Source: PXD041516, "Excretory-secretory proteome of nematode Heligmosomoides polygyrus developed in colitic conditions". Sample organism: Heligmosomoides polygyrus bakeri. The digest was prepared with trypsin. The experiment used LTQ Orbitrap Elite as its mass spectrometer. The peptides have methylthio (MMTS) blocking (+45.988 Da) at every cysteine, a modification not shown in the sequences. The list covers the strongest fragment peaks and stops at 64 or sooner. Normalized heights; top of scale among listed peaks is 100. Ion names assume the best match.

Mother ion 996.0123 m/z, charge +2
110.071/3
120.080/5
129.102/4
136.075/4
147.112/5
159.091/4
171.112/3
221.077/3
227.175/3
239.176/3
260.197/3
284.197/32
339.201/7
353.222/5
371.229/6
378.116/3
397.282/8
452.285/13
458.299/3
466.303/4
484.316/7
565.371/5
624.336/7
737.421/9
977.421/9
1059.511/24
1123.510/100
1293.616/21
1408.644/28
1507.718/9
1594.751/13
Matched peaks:
| m/z | ion |
|---|---|
| 147.112 | y1 +K |
| 260.197 | y2 +I |
| 1123.510 | y10 |
| 1293.616 | y12 +GL |
| 1408.644 | y13 +D |
| 1507.718 | y14 +V |
| 1594.751 | y15 +S |
| 171.112 | b2 +GL |
| 284.197 | b3 +I |
| 397.282 | b4 +L |
| 484.316 | b5 +S |
| 129.102 | y1-H2O |
| 1059.511 | y10-CH4SO |
| 466.303 | b5-H2O |
| 565.371 | b6-H2O |
| 737.421 | b8-H2O |
| 227.175 | internal-LI |
Shortlist:
- GLILSVDGLPENSSM(+15.99)MAIK | low
- GLILSVDGLPENSSMM(+15.99)AIK | low
Precursor neutral mass: 1990.010 Da